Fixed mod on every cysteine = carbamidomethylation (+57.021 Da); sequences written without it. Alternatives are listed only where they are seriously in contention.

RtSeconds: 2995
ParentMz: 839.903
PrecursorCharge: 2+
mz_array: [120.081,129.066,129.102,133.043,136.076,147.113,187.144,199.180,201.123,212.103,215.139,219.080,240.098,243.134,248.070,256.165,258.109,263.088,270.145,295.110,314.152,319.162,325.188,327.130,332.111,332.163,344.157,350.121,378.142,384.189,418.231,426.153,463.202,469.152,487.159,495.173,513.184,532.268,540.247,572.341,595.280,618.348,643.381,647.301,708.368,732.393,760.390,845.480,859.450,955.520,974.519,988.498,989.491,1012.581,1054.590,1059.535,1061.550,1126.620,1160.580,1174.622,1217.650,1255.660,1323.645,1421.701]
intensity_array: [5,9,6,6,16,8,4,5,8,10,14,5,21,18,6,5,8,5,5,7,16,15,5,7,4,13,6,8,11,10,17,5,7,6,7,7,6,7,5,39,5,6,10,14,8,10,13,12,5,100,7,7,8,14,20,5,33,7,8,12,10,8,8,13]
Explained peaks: y1 (147.113) | y3 (319.162) | y4 (418.231) | y6 (618.348) | y7 (732.393) | y8 (845.480) | y9 (974.519) | y10 (1061.550) | y13 (1421.701) | b2 (258.109) | y1-18 (129.102) | b2-18 (240.098) | b3-18 (327.130) | b4-18 (487.159) | immonium C(cam) (133.043)
First choice: EQSCISEINSIVGDK
Assignment confidence: 99%
Mods: only the fixed ones; Formula: C68H115N19O28S; Explained intensity: 25%; Bonds covered: 9 of 14; Precursor neutral mass: 1677.791 Da; Stretches of unproven order: E1-Q2, S3-I5, S10-I11, G13-D14
Probably mixed in: LSMMYVPSQAPNITK [z=2] - b2 (201.123) | b3 (332.163) | b4 (463.202) | y5 (572.341) | y6 (643.381) | y9 (955.520) | y10 (1054.590) | y11 (1217.650)

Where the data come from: The proteins underwent trypsin digestion. The spectra were recorded with HCD fragmentation.